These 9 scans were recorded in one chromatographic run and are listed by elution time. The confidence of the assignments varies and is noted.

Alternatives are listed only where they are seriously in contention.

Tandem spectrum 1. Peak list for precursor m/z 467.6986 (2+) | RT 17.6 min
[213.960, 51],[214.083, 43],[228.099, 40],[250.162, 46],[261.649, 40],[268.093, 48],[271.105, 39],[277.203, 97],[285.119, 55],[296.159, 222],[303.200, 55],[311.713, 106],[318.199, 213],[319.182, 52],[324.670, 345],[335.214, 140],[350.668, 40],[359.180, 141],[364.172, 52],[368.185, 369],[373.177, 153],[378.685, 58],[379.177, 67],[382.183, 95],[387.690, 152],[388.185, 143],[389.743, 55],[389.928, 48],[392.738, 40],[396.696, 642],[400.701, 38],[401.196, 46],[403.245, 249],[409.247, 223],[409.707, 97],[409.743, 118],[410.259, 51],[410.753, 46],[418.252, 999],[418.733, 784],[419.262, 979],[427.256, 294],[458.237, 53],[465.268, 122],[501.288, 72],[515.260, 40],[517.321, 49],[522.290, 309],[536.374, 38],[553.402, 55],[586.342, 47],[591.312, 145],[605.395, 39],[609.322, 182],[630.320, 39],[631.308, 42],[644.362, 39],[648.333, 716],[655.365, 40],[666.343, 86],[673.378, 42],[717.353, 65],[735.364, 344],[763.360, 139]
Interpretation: TSGS[+79.9663]GFHR[+6.0201], very likely, 95%; TS[+79.9663]GSGFHR[+6.0201], long shot, 5%
The fragments leave the site open.
Ion assignments (best match):
- 228.099: b3-H2O
- 261.649: y4^2
- 296.159: y5-H3PO4^2
- 318.199: y2
- 324.670: y6-H3PO4^2
- 368.185: y7-H3PO4^2
- 465.268: y3
- 522.290: y4
- 591.312: y5-H3PO4
- 648.333: y6-H3PO4
- 735.364: y7-H3PO4

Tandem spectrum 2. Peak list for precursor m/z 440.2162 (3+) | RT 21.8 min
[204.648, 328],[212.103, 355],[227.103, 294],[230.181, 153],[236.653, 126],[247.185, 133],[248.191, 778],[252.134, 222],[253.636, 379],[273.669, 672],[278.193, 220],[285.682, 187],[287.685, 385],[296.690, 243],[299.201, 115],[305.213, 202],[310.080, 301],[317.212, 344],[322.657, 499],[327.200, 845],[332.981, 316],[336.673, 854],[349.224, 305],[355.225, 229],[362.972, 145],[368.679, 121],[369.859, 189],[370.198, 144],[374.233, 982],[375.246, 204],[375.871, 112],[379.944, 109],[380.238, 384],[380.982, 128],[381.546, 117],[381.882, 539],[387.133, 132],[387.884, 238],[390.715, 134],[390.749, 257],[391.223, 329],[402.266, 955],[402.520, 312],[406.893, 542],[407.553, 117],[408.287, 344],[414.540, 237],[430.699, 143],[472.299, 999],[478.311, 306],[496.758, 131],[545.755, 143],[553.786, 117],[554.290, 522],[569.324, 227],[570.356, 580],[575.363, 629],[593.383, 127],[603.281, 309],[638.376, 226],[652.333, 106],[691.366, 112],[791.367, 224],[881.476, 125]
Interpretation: IPEC[+57.0215]QGSK[+4.0251]S[+79.9663]PK[+4.0251], likely, 80%
Ion assignments:
- 230.181: y2-H2O
- 248.191: y2
- 317.212: y3-H3PO4
- 402.520: y10^3
- 407.553: precursor-H3PO4^3
- 545.755: y9-H2O^2
- 554.290: y10-H3PO4^2
- 593.383: y6-H3PO4
- 603.281: y10^2
- 691.366: y6
- 881.476: y8-H3PO4

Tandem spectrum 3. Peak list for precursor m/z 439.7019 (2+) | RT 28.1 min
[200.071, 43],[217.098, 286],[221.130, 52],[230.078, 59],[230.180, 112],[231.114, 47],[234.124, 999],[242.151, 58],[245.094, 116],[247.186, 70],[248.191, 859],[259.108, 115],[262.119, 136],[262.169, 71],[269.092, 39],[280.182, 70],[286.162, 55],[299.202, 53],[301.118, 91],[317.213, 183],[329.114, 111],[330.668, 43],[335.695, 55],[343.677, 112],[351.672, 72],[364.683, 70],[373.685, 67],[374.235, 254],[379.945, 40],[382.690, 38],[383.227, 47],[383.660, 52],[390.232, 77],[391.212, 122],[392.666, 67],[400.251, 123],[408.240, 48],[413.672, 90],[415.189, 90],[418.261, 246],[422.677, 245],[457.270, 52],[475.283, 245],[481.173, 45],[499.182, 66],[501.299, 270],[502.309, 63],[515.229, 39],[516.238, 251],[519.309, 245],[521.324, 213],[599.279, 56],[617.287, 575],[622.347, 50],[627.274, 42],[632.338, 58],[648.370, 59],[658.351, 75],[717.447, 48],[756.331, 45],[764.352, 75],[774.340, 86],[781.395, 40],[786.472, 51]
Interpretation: NFTTS[+79.9663]PK[+4.0251], near certain, 99%
Ion assignments:
- 230.180: y2-H2O
- 234.124: a2
- 245.094: b2-NH3
- 248.191: y2
- 262.119: b2
- 317.213: y3-H3PO4
- 415.189: y3
- 418.261: y4-H3PO4
- 516.238: y4
- 519.309: y5-H3PO4
- 599.279: y5-H2O
- 617.287: y5
- 764.352: y6

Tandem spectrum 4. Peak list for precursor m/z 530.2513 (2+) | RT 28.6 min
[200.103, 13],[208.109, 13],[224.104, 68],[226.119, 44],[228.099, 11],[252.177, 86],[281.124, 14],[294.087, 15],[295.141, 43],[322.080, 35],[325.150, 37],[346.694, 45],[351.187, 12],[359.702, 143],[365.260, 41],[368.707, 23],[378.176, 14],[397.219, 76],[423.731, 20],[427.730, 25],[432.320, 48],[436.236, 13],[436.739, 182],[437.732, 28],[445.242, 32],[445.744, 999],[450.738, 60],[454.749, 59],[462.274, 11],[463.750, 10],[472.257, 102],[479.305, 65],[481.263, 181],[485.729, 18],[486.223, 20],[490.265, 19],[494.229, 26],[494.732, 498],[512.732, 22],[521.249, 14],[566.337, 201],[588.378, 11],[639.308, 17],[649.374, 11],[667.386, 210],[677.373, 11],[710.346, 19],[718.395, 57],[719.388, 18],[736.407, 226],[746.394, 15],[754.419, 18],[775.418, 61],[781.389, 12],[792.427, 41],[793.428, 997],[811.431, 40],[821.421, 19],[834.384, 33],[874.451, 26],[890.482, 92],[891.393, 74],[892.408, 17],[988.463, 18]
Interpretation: APGS[+79.9663]TSNLAR[+6.0201], near certain, 99%
Ion assignments:
- 208.109: b3-H2O
- 226.119: b3
- 252.177: y2
- 295.141: b4-H3PO4
- 322.080: internal PGS[+79.9663]
- 365.260: y3
- 368.707: y7-H3PO4^2
- 397.219: y8-H3PO4^2
- 445.744: y9-H3PO4^2
- 462.274: y4-NH3
- 479.305: y4
- 481.263: precursor-H3PO4^2
- 485.729: y9-H2O^2
- 486.223: y9-NH3^2
- 494.732: y9^2
- 521.249: precursor-H2O^2
- 566.337: y5
- 649.374: y6-H2O
- 667.386: y6
- 710.346: b8-H3PO4
- 736.407: y7-H3PO4
- 781.389: b9-H3PO4
- 793.428: y8-H3PO4
- 834.384: y7
- 890.482: y9-H3PO4
- 988.463: y9

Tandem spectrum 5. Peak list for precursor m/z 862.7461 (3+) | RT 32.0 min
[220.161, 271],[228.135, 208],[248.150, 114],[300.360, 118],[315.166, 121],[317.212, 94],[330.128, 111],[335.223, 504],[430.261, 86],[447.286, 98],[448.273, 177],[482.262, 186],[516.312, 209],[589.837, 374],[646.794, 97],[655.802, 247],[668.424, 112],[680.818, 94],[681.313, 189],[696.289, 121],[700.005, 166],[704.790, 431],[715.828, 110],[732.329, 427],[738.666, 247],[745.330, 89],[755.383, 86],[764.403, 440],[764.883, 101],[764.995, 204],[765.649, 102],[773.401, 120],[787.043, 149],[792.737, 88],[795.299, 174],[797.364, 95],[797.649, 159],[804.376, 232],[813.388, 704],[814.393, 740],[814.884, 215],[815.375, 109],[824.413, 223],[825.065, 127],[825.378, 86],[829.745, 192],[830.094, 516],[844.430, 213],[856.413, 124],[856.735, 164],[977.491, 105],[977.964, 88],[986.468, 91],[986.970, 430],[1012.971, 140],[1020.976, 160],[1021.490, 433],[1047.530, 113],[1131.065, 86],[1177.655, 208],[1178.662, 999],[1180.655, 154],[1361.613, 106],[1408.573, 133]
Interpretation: LNSK[+4.0251]S[+79.9663]PESDNHDPGQLDNSK[+4.0251]PSK[+4.0251], very likely, 85%
Ion assignments:
- 220.161: y2-H2O
- 228.135: b2
- 315.166: b3
- 317.212: y3-H2O
- 335.223: y3
- 430.261: b4-NH3
- 447.286: b4
- 516.312: b5-H3PO4
- 589.837: y11^2
- 655.802: b12-H3PO4^2
- 668.424: y6
- 704.790: b12^2
- 787.043: y21^3
- 830.094: precursor-H3PO4^3
- 856.735: precursor-H2O^3
- 977.964: y18-H2O^2
- 986.970: y18^2
- 1021.490: y19-H3PO4^2
- 1131.065: y21-H3PO4^2
- 1178.662: y11
- 1408.573: b12

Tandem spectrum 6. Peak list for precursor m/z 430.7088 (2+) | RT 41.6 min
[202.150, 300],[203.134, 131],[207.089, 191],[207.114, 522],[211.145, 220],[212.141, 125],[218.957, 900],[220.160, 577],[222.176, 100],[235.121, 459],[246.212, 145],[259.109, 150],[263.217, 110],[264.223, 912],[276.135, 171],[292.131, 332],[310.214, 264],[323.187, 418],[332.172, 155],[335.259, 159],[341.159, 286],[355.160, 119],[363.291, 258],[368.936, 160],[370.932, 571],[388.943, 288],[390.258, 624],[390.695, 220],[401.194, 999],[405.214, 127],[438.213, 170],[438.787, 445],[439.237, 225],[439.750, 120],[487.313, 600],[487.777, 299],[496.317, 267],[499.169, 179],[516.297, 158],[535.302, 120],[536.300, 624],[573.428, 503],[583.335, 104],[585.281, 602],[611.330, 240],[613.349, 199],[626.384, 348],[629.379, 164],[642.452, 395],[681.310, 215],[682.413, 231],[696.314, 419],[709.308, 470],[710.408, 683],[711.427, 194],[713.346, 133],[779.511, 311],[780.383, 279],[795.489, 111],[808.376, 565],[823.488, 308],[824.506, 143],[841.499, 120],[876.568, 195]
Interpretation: FQFDGDK[+4.0251], likely, 80%
Ion assignments:
- 259.109: b2-NH3
- 276.135: b2
- 323.187: y3
- 438.213: y4
- 585.281: y5
- 696.314: y6-NH3
- 713.346: y6

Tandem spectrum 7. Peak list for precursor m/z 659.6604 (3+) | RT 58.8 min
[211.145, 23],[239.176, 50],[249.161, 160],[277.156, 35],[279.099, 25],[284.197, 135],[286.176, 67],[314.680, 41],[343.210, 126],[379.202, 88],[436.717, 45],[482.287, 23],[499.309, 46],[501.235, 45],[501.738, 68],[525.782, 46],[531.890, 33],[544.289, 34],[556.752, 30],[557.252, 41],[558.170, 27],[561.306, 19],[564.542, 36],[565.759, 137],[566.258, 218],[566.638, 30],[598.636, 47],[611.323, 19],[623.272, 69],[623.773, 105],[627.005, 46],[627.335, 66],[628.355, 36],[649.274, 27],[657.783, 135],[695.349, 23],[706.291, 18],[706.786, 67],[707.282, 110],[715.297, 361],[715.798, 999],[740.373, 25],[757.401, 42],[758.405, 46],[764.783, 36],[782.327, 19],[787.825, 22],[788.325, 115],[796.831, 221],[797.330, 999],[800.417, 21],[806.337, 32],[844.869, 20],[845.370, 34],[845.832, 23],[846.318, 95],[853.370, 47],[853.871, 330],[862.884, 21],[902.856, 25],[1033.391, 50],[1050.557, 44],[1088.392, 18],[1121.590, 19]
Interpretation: LS[+79.9663]PPLHMAPGAGEHHLAR[+6.0201], toss-up, 45%
Ion assignments:
- 525.782: y10^2
- 561.306: y11^2
- 627.005: precursor-H3PO4^3
- 627.335: precursor-H3PO4^3 iso1
- 695.349: y13^2
- 758.405: b7-H3PO4
- 800.417: y15^2
- 1050.557: y10
- 1121.590: y11

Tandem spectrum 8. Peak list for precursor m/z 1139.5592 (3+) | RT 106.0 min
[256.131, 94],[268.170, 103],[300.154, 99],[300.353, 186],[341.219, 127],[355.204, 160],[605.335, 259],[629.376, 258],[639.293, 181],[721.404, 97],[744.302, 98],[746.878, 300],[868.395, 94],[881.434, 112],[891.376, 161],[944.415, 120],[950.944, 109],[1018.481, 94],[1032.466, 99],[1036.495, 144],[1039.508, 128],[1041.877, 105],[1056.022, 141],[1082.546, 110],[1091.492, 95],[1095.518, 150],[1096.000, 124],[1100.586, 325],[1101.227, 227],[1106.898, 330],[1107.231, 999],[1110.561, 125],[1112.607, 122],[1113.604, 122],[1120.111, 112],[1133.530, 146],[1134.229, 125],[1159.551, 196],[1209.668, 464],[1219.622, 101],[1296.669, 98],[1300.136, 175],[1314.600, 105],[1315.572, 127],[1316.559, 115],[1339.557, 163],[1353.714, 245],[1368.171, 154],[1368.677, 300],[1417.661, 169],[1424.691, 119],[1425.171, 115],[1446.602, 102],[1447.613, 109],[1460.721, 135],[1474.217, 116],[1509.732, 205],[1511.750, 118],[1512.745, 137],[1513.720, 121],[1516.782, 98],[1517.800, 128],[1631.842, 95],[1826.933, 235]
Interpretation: GSALAALHC[+57.0215]GR[+6.0201]PPES[+79.9663]PVNYGSPPSIADTLFSR[+6.0201], very likely, 90%
Ion assignments:
- 268.170: y2
- 300.154: internal IAD
- 605.335: y11^2
- 629.376: y5
- 721.404: b8
- 746.878: b15-H3PO4^2
- 881.434: b9
- 950.944: b18^2
- 1032.466: b19^2
- 1082.546: b11-H2O
- 1095.518: b21-H2O^2
- 1096.000: b21-NH3^2
- 1100.586: b11
- 1106.898: precursor-H3PO4^3
- 1107.231: precursor-H3PO4^3 iso1
- 1112.607: y10
- 1113.604: y10 iso1
- 1133.530: precursor-H2O^3
- 1209.668: y11
- 1219.622: y23-H3PO4^2
- 1296.669: y12
- 1353.714: y13
- 1368.171: y25-H3PO4^2
- 1368.677: y25-H3PO4^2 iso1
- 1424.691: y26-H3PO4^2
- 1516.782: y14
- 1826.933: y17

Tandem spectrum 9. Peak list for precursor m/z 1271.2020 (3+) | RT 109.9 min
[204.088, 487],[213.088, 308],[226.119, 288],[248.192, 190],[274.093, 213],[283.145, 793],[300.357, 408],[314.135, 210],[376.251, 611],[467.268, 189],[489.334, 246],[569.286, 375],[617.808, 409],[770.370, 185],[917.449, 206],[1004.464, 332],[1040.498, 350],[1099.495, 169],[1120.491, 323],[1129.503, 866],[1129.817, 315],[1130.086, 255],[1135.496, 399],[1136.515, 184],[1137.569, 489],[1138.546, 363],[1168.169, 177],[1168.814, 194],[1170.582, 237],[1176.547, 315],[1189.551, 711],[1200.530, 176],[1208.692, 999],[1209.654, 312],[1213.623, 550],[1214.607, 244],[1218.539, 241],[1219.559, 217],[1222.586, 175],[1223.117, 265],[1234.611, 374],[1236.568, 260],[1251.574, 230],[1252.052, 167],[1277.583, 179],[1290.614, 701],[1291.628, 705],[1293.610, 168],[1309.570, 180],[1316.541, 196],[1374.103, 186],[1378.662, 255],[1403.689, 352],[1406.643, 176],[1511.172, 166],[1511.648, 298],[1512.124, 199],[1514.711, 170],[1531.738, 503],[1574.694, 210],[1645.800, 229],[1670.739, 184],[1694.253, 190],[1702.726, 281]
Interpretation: FYPDTS[+79.9663]FQEDEDYR[+6.0201]DFEYSGPPPSAM[+15.9949]MNLEK[+4.0251], toss-up, 40%; FY[+79.9663]PDTSFQEDEDYR[+6.0201]DFEYSGPPPSAM[+15.9949]MNLEK[+4.0251], long shot, 15%; FYPDT[+79.9663]SFQEDEDYR[+6.0201]DFEYSGPPPSAMM[+15.9949]NLEK[+4.0251], long shot, 15%; FYPDT[+79.9663]SFQEDEDYR[+6.0201]DFEYSGPPPSAM[+15.9949]MNLEK[+4.0251], long shot, 15%
The fragments leave the site open.
Ion assignments (best match):
- 283.145: a2
- 314.135: internal PDT
- 569.286: y10^2
- 617.808: y11^2
- 1040.498: y9
- 1137.569: y10
- 1219.559: y21-CH4SO^2
- 1234.611: y11
- 1251.574: y21^2
- 1291.628: y12
- 1378.662: y13
- 1511.172: y25^2
- 1670.739: y15
- 1702.726: y28^2

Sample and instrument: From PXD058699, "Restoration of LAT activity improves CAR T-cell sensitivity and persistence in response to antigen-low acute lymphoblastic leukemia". Biological source: Homo sapiens. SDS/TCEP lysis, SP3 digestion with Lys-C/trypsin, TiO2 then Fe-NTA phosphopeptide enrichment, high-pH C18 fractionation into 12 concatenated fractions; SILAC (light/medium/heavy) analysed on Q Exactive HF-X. Enzymatic digestion was performed using trypsin. Instrument used: Q Exactive HF-X. Fragmentation used: HCD.